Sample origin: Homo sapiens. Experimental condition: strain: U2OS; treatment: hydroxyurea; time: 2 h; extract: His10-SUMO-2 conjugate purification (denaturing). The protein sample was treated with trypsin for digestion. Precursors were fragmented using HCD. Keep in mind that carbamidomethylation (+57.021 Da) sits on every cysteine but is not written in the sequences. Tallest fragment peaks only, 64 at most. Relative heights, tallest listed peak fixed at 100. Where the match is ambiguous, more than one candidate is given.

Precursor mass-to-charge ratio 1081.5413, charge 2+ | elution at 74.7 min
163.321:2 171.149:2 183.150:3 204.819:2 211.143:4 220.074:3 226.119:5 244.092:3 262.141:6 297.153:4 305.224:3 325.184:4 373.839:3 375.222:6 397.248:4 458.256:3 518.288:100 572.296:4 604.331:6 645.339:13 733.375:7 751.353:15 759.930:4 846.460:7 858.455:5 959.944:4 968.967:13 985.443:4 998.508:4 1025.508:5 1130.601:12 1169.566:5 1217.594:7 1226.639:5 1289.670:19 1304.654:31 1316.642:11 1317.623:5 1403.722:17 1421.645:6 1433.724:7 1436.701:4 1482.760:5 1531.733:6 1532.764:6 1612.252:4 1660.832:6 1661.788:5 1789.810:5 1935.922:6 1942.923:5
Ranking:
- LLGSMEQVSSHFLEQTLDK [99%]
Modified residues: none
Molecular formula: C94H152N24O32S
Precursor mass error: -2.1 ppm
Backbone bonds with an ion: 10 of 18
Marked peaks:
  262.141 y2
  375.222 y3
  604.331 y5
  733.375 y6
  846.460 y7
  959.944 y17-NH3²⁺
  1169.566 b11
  1304.654 y11
  1316.642 b12
  1403.722 y12
  1660.832 y14
  1935.922 y17